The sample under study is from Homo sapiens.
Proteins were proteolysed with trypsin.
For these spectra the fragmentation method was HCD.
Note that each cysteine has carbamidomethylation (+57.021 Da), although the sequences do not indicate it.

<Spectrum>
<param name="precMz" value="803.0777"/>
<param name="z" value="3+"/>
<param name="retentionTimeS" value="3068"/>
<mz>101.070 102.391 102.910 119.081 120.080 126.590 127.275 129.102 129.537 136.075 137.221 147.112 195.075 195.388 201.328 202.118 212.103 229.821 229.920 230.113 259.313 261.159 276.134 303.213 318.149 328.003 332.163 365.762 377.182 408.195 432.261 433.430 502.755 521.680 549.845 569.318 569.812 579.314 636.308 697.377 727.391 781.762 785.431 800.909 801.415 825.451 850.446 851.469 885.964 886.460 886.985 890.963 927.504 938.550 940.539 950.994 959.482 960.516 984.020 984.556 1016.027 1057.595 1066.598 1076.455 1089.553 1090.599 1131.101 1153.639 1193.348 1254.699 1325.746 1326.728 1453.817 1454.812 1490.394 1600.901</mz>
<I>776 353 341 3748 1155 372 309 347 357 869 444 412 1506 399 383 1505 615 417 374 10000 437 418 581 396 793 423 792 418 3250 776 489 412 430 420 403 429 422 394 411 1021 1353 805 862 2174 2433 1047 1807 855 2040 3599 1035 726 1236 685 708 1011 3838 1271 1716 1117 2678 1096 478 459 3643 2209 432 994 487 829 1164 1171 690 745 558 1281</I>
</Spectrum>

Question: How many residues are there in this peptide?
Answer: Residue count: 20.

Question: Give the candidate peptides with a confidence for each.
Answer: TQFLM[Oxidation]AVFQATSQIQQHERK
Chance of being right: 0.99

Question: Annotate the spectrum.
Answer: 147.112 is y1, 303.213 is y2, 432.261 is y3, 569.318 is y4, 697.377 is y5, 727.391 is y12^2+, 800.909 is y13^2+, 850.446 is y14^2+, 885.964 is y15^2+, 959.482 is y16^2+, 1016.027 is y17^2+, 1089.553 is y18^2+, 230.113 is b2, 377.182 is b3, 129.102 is y1-18, 984.020 is y17-64^2+, 212.103 is b2-18, 202.118 is a2, 261.159 is internal FL, 276.134 is internal QF, 318.149 is internal M[Oxidation]AV, 332.163 is internal LM[Oxidation]A, 408.195 is internal FLM[Oxidation], 101.070 is imm(Q), 120.080 is imm(F), 801.415 is y13^2+ isotope, 886.460 is y15^2+ isotope